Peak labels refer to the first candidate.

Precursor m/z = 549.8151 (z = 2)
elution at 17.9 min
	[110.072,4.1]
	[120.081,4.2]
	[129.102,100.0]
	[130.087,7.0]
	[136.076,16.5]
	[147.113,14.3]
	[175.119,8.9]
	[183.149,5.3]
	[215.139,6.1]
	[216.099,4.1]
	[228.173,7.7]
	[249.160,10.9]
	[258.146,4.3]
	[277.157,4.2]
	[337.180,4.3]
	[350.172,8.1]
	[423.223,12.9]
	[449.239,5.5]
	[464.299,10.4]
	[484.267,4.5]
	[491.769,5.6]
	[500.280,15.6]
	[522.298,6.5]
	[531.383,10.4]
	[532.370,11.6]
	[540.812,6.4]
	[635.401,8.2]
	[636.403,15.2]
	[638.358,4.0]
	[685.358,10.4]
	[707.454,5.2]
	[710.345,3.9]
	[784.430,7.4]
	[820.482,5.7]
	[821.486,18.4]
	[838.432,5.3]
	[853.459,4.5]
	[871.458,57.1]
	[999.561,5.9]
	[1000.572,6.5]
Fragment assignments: 147.113 = y1 | 423.223 = y3 | 522.298 = y4 | 685.358 = y5 | 784.430 = y6 | 871.458 = y7 | 999.561 = y8 | 500.280 = y8++ | 228.173 = b2 | 129.102 = y1-H2O | 130.087 = y1-NH3 | 258.146 = y2-H2O | 853.459 = y7-H2O | 491.769 = y8-NH3++ | 540.812 = precursor-H2O++ | 350.172 = internal SVY | 449.239 = internal SVYV | 120.081 = F immonium | 136.076 = Y immonium | 1000.572 = y8 M+1
Top hit: VKSVYVFEK, probability 0.99
Mass error: +3.2 ppm; Share of listed intensity explained: 67%; Protein match: A-type ATP synthase subunit C (atpC, Q6LYE9); Position in protein: 323-331; Organism: Methanococcus maripaludis

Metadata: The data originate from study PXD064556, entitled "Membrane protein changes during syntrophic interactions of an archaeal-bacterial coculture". Species listed for the study: Nitratidesulfovibrio vulgaris str. Hildenborough and Methanococcus maripaludis S2. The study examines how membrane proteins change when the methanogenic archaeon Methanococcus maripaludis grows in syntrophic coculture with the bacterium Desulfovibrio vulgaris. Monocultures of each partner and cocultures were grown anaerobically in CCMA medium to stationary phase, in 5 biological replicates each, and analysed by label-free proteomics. For digestion, trypsin was used. Fragmentation by HCD; spectra measured on Orbitrap Exploris 480.